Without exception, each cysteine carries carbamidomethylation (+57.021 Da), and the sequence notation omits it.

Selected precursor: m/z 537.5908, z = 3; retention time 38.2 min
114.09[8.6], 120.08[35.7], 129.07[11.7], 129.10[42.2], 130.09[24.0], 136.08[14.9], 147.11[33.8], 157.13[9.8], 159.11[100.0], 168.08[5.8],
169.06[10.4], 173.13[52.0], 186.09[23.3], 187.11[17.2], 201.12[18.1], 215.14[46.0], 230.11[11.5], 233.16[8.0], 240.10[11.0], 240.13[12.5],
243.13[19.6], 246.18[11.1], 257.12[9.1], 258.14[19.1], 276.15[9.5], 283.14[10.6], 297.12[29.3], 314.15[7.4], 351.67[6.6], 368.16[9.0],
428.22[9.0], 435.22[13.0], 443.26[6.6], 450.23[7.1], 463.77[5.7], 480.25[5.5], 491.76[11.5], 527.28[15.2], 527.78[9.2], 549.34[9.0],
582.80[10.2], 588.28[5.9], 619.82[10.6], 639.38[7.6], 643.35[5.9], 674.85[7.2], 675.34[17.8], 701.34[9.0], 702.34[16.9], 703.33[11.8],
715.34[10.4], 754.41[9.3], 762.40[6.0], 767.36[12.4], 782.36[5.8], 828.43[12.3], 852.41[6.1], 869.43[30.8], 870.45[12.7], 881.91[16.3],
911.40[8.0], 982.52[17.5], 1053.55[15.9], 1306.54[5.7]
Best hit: QDGEGALAAPEAEPAGK, 0.50
Measured neutral mass: 1609.751 Da
Peak annotations: 147.11 -> y1 | 701.34 -> y7 | 869.43 -> y9 | 435.22 -> y9 2+ | 1053.55 -> y11 | 527.28 -> y11 2+ | 129.10 -> y1-H2O | 130.09 -> y1-NH3 | 187.11 -> y2-NH3 | 258.14 -> y3-NH3 | 852.41 -> y9-NH3 | 582.80 -> y13-NH3 2+ | 675.34 -> y15-H2O 2+ | 240.13 -> internal-AAP

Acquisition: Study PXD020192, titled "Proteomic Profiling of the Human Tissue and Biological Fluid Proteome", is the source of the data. Organism of origin: Homo sapiens. Sample conditions: material: frontal cortex; clinical group: normal. The enzyme used for digestion was trypsin. Note that the data were acquired on Q Exactive HF with HCD fragmentation.